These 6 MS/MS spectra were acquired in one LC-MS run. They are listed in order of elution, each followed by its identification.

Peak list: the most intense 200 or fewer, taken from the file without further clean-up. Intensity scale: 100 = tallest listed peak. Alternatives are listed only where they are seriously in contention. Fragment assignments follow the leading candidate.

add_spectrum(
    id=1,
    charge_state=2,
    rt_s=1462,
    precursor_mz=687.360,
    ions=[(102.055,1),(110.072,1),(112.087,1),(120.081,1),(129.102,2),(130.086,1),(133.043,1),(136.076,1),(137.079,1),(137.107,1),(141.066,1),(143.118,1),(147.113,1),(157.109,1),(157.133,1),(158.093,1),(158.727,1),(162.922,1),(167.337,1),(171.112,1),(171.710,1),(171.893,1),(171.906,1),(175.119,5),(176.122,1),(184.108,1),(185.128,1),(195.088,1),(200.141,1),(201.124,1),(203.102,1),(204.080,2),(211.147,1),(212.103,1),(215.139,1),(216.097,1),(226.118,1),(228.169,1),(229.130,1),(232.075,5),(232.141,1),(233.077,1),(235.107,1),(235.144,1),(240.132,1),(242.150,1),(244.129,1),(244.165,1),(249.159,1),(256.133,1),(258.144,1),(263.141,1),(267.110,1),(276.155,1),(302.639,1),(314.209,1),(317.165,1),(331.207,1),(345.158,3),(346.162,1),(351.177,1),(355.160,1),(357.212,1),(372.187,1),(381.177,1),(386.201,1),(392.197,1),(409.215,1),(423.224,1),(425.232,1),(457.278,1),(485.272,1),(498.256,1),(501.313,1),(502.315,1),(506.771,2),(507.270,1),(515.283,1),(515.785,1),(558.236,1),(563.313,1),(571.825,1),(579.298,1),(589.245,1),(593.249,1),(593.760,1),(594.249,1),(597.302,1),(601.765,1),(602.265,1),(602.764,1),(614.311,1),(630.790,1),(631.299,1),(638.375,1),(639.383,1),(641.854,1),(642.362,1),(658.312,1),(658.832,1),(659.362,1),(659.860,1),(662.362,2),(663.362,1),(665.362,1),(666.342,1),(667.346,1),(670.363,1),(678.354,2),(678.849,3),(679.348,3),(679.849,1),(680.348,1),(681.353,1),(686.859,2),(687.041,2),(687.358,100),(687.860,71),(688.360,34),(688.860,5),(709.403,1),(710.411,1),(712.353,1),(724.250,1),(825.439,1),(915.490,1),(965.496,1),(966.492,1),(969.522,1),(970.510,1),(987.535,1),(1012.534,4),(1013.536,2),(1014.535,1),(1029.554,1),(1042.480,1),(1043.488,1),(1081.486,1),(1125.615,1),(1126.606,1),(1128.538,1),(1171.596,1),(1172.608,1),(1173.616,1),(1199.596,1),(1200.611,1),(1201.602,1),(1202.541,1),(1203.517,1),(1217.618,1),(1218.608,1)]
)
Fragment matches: 175.119: y1; 409.215: y3; 662.362: y6; 1029.554: y9; 515.283: y9++; 571.825: y10++; 232.075: b2; 345.158: b3; 712.353: b6; 965.496: b9; 1199.596: b11; 157.109: y1-H2O; 158.093: y1-NH3; 229.130: y2-NH3; 392.197: y3-NH3; 1012.534: y9-NH3; 506.771: y9-NH3++; 1125.615: y10-NH3; 563.313: y10-NH3++; 133.043: a1; 204.080: a2; 317.165: a3; 1171.596: a11; 678.354: precursor-H2O++; 678.849: precursor-NH3++; 687.358: precursor++; 157.133: internal AL-CO; 184.108: internal PN-CO; 185.128: internal AL; 212.103: internal PN; 235.107: internal YA; 235.144: internal VY-CO; 263.141: internal VY; 112.087: immonium R-NH3; 136.076: immonium Y; 137.079: immonium Y isotope; 176.122: y1 isotope; 233.077: b2 isotope; 346.162: b3 isotope; 507.270: y9-NH3++ isotope; 515.785: y9++ isotope; 663.362: y6 isotope; 679.348: precursor-NH3++ isotope; 679.849: precursor-NH3++ 2nd isotope; 680.348: precursor-NH3++ 3rd isotope; 687.860: precursor++ isotope; 688.360: precursor++ 2nd isotope; 688.860: precursor++ 3rd isotope; 966.492: b9 isotope; 1013.536: y9-NH3 isotope; 1014.535: y9-NH3 2nd isotope; 1172.608: a11 isotope; 1173.616: a11 2nd isotope
Shortlist: {"C[+57.0215]ALPNRPGVYAR": "fairly confident"}

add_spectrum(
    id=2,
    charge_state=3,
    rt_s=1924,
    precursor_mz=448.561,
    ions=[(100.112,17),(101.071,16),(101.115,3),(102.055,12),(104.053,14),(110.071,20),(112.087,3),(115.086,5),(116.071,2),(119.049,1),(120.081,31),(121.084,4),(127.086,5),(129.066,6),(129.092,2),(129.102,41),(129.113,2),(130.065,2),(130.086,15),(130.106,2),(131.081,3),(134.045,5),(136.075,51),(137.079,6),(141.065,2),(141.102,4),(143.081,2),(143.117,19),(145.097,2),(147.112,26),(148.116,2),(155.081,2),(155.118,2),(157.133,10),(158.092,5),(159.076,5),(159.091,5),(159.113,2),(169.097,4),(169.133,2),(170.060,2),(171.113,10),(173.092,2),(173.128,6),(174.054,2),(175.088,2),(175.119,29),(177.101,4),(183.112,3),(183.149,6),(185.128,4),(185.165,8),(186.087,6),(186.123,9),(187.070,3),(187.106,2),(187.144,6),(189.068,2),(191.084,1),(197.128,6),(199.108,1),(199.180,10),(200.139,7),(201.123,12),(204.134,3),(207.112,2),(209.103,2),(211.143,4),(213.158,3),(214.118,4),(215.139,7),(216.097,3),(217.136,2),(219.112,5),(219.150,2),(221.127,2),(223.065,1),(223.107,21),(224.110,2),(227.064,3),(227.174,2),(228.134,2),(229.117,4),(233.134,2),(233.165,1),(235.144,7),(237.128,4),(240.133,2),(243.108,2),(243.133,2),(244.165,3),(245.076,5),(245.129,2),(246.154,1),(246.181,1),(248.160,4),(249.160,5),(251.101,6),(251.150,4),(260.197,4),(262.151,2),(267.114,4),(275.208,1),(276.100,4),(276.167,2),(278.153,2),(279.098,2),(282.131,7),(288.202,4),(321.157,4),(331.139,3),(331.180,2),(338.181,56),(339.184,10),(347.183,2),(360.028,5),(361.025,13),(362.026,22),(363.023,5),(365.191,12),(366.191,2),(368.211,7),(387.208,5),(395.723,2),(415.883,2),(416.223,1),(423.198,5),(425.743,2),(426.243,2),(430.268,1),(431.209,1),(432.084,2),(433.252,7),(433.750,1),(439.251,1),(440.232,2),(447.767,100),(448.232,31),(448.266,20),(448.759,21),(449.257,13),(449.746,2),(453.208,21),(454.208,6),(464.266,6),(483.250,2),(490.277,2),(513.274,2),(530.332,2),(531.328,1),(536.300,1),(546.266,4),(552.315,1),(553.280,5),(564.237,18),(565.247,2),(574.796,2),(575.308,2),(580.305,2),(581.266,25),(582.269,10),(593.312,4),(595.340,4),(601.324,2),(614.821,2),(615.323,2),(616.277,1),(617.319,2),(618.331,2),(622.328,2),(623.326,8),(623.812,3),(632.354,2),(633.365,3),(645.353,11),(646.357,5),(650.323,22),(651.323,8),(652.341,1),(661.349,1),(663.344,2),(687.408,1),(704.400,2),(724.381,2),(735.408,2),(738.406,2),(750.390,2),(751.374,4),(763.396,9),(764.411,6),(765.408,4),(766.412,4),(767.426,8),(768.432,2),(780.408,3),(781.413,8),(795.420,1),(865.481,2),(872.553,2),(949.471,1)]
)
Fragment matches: 175.119: y1; 338.181: y2; 453.208: y3; 581.266: y4; 751.374: y6; 228.134: b2; 365.191: b3; 464.266: b4; 650.323: b6; 158.092: y1-NH3; 321.157: y2-NH3; 564.237: y4-NH3; 282.131: y4-H2O++; 347.183: b3-H2O; 200.139: a2; 622.328: a6; 423.198: internal HVEG; 101.071: immonium Q; 102.055: immonium E; 110.071: immonium H; 112.087: immonium R-NH3; 129.113: immonium R; 136.075: immonium Y; 137.079: immonium Y isotope; 339.184: y2 isotope; 366.191: b3 isotope; 454.208: y3 isotope; 582.269: y4 isotope; 651.323: b6 isotope
Shortlist: {"NIHVEGLQDYR": "confident"}

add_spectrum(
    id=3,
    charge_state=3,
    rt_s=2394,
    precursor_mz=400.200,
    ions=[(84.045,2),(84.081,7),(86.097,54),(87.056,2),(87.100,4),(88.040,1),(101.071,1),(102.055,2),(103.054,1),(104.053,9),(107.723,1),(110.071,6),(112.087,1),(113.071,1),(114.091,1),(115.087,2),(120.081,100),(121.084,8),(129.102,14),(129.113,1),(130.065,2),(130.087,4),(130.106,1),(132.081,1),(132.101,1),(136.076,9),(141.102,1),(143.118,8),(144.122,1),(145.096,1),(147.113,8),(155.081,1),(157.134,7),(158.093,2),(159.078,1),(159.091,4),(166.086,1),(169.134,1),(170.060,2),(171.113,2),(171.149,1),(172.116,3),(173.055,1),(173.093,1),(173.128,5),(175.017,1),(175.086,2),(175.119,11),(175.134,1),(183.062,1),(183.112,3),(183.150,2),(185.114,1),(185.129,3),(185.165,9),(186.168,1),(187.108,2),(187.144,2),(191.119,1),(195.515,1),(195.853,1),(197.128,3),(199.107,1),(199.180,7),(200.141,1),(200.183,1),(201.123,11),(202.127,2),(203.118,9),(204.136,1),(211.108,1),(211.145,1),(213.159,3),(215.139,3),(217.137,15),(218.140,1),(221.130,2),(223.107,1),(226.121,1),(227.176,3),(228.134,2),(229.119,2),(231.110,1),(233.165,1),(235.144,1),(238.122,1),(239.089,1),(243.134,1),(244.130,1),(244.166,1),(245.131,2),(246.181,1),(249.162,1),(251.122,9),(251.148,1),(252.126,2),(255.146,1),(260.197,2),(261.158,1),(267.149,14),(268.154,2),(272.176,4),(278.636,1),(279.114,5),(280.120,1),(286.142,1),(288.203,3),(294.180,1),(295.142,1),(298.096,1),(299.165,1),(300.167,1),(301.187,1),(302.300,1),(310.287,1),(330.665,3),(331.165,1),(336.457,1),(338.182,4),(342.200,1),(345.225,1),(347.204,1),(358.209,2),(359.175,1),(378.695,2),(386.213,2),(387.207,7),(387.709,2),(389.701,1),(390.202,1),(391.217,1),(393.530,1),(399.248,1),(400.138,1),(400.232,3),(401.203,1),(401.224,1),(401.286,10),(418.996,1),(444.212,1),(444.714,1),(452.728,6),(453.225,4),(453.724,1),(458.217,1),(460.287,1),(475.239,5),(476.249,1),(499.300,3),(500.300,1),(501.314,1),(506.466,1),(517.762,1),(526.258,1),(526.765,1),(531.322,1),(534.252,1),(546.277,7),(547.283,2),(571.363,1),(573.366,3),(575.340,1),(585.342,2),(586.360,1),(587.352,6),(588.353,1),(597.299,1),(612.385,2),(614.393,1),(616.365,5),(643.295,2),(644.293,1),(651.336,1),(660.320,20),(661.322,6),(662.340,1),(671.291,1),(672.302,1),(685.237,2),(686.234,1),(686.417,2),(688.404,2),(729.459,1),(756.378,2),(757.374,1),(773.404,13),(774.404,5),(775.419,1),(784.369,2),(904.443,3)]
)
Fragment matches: 175.119: y1; 338.182: y2; 475.239: y3; 238.122: y3++; 546.277: y4; 660.320: y5; 330.665: y5++; 773.404: y6; 387.207: y6++; 904.443: y7; 452.728: y7++; 526.258: y8++; 295.142: b2; 158.093: y1-NH3; 458.217: y3-NH3; 643.295: y5-NH3; 756.378: y6-NH3; 378.695: y6-NH3++; 444.212: y7-NH3++; 267.149: a2; 200.141: internal LN-CO; 217.137: internal ML-CO; 228.134: internal LN; 245.131: internal ML; 251.122: internal FM-CO; 279.114: internal FM; 359.175: internal MLN; 86.097: immonium L/I; 87.056: immonium N; 104.053: immonium M; 110.071: immonium H; 112.087: immonium R-NH3; 120.081: immonium F; 129.113: immonium R; 136.076: immonium Y; 87.100: immonium L/I isotope; 121.084: immonium F isotope; 218.140: internal ML-CO isotope; 252.126: internal FM-CO isotope; 268.154: a2 isotope; 280.120: internal FM isotope; 331.165: y5++ isotope; 387.709: y6++ isotope; 444.714: y7-NH3++ isotope; 453.225: y7++ isotope; 453.724: y7++ 2nd isotope; 526.765: y8++ isotope; 547.283: y4 isotope; 644.293: y5-NH3 isotope; 661.322: y5 isotope; 774.404: y6 isotope
Shortlist: {"FFMLNAHYR": "confident"}

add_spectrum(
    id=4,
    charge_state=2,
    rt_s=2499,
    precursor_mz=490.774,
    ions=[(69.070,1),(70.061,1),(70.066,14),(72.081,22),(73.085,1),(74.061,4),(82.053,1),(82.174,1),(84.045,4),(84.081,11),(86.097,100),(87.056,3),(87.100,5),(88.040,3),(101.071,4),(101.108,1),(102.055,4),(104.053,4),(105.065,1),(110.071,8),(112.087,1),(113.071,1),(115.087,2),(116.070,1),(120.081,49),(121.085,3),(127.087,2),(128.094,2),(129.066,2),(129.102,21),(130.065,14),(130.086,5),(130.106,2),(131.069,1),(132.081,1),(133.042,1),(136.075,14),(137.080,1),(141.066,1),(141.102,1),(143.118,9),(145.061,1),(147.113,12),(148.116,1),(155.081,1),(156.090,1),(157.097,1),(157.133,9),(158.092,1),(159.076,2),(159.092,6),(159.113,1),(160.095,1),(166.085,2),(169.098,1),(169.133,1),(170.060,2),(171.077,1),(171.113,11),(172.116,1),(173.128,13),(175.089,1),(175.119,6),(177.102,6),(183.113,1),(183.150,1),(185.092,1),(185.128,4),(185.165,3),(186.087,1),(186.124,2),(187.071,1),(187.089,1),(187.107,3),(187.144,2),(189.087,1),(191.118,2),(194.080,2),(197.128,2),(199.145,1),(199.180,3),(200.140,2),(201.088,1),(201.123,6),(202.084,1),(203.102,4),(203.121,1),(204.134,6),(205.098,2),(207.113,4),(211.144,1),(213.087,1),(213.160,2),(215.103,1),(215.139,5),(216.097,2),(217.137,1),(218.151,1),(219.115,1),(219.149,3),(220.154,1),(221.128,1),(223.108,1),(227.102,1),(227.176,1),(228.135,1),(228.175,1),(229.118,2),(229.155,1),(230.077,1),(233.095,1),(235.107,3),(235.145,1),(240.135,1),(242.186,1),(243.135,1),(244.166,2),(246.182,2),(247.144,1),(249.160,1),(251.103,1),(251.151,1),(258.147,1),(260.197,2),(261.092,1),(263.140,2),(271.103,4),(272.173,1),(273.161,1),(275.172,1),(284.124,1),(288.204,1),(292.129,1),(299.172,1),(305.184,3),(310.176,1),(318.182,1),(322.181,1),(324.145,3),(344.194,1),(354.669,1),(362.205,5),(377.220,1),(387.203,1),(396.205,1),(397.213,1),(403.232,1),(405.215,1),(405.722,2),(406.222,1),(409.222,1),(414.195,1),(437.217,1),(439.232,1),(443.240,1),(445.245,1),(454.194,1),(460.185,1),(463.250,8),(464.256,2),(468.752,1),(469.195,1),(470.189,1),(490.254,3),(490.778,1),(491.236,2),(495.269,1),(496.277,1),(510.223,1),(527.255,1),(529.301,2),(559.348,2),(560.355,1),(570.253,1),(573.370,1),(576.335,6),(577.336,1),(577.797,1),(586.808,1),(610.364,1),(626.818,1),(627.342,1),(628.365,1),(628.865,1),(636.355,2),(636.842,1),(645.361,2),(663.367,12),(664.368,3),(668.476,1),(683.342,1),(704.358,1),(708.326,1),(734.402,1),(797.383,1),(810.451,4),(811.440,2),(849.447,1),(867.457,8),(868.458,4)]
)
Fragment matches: 147.113: y1; 204.134: y2; 305.184: y3; 362.205: y4; 463.250: y5; 576.335: y6; 663.367: y7; 405.722: y8++; 867.457: y9; 171.113: b2; 318.182: b3; 405.215: b4; 129.102: y1-H2O; 130.086: y1-NH3; 186.124: y2-H2O; 187.107: y2-NH3; 344.194: y4-H2O; 445.245: y5-H2O; 645.361: y7-H2O; 849.447: y9-H2O; 387.203: b4-H2O; 143.118: a2; 377.220: a4; 141.066: internal TG-H2O; 159.076: internal TG; 173.128: internal SL-CO; 177.102: internal GF-CO; 183.113: internal SL-H2O; 187.144: internal LT-CO; 197.128: internal LT-H2O; 201.123: internal SL; 205.098: internal GF; 207.113: internal FS-CO; 215.139: internal LT; 216.097: internal GTG; 235.107: internal FS; 292.129: internal GFS; 74.061: immonium T; 84.081: immonium K-NH3; 86.097: immonium L/I; 101.108: immonium K; 120.081: immonium F; 87.100: immonium L/I isotope; 121.085: immonium F isotope; 130.106: y1-H2O isotope; 148.116: y1 isotope; 172.116: b2 isotope; 406.222: y8++ isotope; 464.256: y5 isotope; 577.336: y6 isotope; 664.368: y7 isotope; 868.458: y9 isotope
Shortlist: {"LGFSLTGTGK": "confident"}

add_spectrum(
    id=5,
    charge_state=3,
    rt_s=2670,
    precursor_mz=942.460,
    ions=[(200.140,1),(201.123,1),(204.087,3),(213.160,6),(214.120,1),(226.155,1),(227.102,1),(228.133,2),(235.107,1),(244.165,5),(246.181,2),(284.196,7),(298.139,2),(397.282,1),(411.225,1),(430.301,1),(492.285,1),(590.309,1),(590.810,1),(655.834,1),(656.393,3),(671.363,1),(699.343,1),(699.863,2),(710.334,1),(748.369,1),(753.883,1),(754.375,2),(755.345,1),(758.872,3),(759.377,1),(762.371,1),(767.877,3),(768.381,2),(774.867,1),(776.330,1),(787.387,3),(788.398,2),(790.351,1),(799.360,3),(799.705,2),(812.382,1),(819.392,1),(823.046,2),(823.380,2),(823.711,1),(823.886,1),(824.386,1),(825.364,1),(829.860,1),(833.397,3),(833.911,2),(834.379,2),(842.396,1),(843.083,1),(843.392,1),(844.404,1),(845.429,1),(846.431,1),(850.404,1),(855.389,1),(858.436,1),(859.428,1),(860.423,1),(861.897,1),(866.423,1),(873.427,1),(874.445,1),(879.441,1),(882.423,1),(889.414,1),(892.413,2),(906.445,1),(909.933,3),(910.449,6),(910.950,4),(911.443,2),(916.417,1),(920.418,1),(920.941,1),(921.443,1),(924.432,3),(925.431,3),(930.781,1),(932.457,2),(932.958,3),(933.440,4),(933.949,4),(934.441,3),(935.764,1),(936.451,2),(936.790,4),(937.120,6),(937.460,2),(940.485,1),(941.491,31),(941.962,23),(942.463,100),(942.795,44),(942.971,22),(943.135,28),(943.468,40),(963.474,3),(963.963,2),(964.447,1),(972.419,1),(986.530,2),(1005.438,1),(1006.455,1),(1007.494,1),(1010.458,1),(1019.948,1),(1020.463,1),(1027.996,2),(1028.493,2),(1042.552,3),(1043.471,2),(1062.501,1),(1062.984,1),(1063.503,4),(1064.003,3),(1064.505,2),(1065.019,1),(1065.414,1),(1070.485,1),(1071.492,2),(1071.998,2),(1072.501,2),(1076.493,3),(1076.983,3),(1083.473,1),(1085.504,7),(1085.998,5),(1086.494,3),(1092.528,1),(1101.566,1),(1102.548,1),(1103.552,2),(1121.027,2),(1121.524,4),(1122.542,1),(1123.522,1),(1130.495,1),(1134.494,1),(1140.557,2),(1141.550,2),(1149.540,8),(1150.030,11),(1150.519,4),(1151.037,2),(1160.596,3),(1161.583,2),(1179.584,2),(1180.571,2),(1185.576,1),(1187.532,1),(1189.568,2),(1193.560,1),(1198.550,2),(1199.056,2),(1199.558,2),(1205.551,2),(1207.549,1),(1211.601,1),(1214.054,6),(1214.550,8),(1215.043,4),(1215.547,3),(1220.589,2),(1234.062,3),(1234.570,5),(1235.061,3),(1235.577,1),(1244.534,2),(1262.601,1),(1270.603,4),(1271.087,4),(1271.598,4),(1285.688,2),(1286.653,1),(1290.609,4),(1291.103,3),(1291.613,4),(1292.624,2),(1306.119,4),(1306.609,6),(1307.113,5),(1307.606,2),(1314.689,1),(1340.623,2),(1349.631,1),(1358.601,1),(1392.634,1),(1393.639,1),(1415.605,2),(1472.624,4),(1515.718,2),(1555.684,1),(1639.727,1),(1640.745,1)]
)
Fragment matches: 246.181: y2; 430.301: y4; 656.393: y6; 1160.596: y11; 1515.718: y14; 892.413: y16++; 1071.492: y20++; 1121.027: y21++; 1185.576: y22++; 1042.552: b10; 590.309: b11++; 655.834: b12++; 699.343: b13++; 767.877: b14++; 833.397: b15++; 861.897: b16++; 1085.504: b20++; 1198.550: b22++; 1234.062: b23++; 1290.609: b24++; 1062.501: y20-H2O++; 1062.984: y20-NH3++; 1161.583: b11-H2O; 758.872: b14-H2O++; 1019.948: b19-H2O++; 1076.493: b20-H2O++; 936.451: precursor-H2O+++; 942.463: precursor+++; 284.196: internal ALV; 298.139: internal PEA; 411.225: internal LPEA; 590.810: b11++ isotope; 759.377: b14-H2O++ isotope; 768.381: b14++ isotope; 936.790: precursor-H2O+++ isotope; 937.120: precursor-H2O+++ 2nd isotope; 937.460: precursor-H2O+++ 3rd isotope; 942.795: precursor+++ isotope; 943.135: precursor+++ 2nd isotope; 943.468: precursor+++ 3rd isotope; 1071.998: y20++ isotope; 1072.501: y20++ 2nd isotope; 1085.998: b20++ isotope; 1086.494: b20++ 2nd isotope; 1121.524: y21++ isotope; 1199.056: b22++ isotope; 1199.558: b22++ 2nd isotope; 1234.570: b23++ isotope; 1235.061: b23++ 2nd isotope; 1291.103: b24++ isotope; 1291.613: b24++ 2nd isotope
Shortlist: {"AIDREVASSLHMSHMGC[+57.0215]SSLPEALVK": "fairly confident"}

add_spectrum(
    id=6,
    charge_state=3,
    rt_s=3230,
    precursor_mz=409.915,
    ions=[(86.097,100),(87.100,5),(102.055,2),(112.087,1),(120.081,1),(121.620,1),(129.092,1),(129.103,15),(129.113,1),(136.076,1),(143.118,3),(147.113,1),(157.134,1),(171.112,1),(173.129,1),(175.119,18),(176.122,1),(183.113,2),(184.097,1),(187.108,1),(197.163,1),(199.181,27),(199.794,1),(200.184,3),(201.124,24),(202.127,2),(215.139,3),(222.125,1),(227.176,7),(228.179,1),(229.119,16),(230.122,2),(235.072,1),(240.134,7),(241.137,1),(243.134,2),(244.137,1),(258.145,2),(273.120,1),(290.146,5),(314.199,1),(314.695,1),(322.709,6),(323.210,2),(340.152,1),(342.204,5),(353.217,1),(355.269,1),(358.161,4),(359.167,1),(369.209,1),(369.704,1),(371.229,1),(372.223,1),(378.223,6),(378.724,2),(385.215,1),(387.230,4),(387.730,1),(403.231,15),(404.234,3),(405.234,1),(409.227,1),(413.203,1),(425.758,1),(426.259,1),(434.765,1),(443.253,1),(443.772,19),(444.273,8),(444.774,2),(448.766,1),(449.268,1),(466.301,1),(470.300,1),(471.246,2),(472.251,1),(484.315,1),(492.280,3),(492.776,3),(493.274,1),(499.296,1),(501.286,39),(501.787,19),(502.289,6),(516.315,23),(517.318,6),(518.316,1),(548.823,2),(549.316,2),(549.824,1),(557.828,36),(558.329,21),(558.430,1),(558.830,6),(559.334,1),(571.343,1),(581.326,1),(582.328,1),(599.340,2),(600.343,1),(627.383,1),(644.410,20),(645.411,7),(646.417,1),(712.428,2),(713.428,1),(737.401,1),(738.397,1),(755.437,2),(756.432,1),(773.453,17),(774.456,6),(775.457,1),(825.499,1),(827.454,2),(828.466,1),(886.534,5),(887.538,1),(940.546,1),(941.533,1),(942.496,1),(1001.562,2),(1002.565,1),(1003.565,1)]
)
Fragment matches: 175.119: y1; 290.146: y2; 403.231: y3; 516.315: y4; 644.410: y5; 322.709: y5++; 773.453: y6; 387.230: y6++; 886.534: y7; 443.772: y7++; 1001.562: y8; 501.286: y8++; 557.828: y9++; 372.223: y9+++; 227.176: b2; 342.204: b3; 712.428: b6; 273.120: y2-NH3; 627.383: y5-NH3; 314.199: y5-NH3++; 755.437: y6-H2O; 378.223: y6-H2O++; 434.765: y7-H2O++; 492.280: y8-H2O++; 492.776: y8-NH3++; 548.823: y9-H2O++; 549.316: y9-NH3++; 199.181: a2; 201.124: internal LD-CO; 215.139: internal LE-CO; 229.119: internal LD; 240.134: internal EK-H2O; 243.134: internal LE; 258.145: internal EK; 340.152: internal DLE-H2O; 353.217: internal LEK-H2O; 355.269: internal KLL; 358.161: internal DLE; 371.229: internal LEK; 470.300: internal KLLD; 471.246: internal LDLE; 484.315: internal LEKL; 86.097: immonium L/I; 102.055: immonium E; 112.087: immonium R-NH3; 129.113: immonium R; 87.100: immonium L/I isotope; 176.122: y1 isotope; 200.184: a2 isotope; 202.127: internal LD-CO isotope; 228.179: b2 isotope; 230.122: internal LD isotope; 241.137: internal EK-H2O isotope; 244.137: internal LE isotope; 323.210: y5++ isotope; 359.167: internal DLE isotope; 378.724: y6-H2O++ isotope; 387.730: y6++ isotope; 404.234: y3 isotope; 405.234: y3 2nd isotope; 444.273: y7++ isotope; 444.774: y7++ 2nd isotope; 472.251: internal LDLE isotope; 493.274: y8-NH3++ isotope; 501.787: y8++ isotope; 502.289: y8++ 2nd isotope; 517.318: y4 isotope; 518.316: y4 2nd isotope; 558.329: y9++ isotope; 558.830: y9++ 2nd isotope; 559.334: y9++ 3rd isotope; 645.411: y5 isotope; 646.417: y5 2nd isotope; 713.428: b6 isotope; 774.456: y6 isotope; 775.457: y6 2nd isotope; 887.538: y7 isotope; 1002.565: y8 isotope; 1003.565: y8 2nd isotope
Shortlist: {"ILDLEKLLDR": "confident"}

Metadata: Cleavage enzyme: trypsin.